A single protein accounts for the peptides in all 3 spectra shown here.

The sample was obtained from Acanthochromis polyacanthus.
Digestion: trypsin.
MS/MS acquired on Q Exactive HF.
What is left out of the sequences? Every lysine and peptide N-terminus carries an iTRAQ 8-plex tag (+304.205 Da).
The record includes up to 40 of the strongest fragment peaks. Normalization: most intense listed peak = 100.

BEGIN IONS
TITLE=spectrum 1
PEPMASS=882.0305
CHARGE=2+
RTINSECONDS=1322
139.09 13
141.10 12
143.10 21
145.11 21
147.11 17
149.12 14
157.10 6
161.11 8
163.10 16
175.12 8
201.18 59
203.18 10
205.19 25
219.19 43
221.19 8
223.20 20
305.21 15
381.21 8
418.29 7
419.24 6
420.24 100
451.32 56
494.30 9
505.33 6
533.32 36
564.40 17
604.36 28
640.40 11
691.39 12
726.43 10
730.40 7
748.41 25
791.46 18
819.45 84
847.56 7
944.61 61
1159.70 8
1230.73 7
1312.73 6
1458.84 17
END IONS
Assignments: y(1) +K = 451.32, y(2) +I = 564.40, y(5) +PSV = 847.56, y(6) +P = 944.61, y(9) +SGA = 1159.70, y(10) +A = 1230.73, b(1) +D = 420.24, b(2) +I = 533.32, b(3) +A = 604.36, b(4) +S = 691.39, b(5) +G = 748.41, b(6) +A = 819.45, b(11) = 1312.73, b(5)-H2O = 730.40, a(2) = 505.33, a(6) = 791.46, int. PPSV = 381.21, int. PPSVI = 494.30, cleaved tag = 305.21
Best match: DIASGAPPSVIK
Posterior probability: 0.99

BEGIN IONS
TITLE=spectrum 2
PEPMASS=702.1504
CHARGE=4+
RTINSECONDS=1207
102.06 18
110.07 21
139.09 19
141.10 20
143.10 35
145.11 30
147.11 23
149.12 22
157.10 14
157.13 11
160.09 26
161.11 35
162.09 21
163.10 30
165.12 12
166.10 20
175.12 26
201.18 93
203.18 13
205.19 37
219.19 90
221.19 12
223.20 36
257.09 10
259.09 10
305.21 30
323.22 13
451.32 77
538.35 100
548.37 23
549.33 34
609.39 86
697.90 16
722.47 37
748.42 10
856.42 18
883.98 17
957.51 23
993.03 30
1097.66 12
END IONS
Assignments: y(1) +K = 451.32, y(2) +S = 538.35, y(3) +A = 609.39, y(4) +L = 722.47, b(4) = 1097.66, b(4)²⁺ = 549.33, b(7)²⁺ +PAE = 697.90, b(8)²⁺ +T = 748.42, b(12)²⁺ = 957.51, b(13)²⁺ +A = 993.03, b(11)-H2O²⁺ = 883.98, imm. E = 102.06, cleaved tag = 305.21
Best match: TMKQPAETTSTEAVLASK
Posterior probability: 0.99

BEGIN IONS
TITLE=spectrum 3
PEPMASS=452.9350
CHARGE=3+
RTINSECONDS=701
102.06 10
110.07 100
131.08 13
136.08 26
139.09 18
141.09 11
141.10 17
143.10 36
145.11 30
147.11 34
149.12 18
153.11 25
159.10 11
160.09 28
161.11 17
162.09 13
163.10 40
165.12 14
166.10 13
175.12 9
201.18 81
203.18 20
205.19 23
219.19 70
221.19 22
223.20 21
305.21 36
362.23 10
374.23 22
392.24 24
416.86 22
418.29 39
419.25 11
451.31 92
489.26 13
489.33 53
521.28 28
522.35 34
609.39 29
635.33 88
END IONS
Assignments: y(1) +K = 451.31, y(2) +A = 522.35, y(3) +S = 609.39, b(1) +S = 392.24, b(2) +E = 521.28, b(3) +N = 635.33, imm. E = 102.06, cleaved tag = 305.21
Best match: SENLSAK
Posterior probability: 0.99

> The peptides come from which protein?
Microtubule-associated protein 1Ab (A0A3Q1EYE7).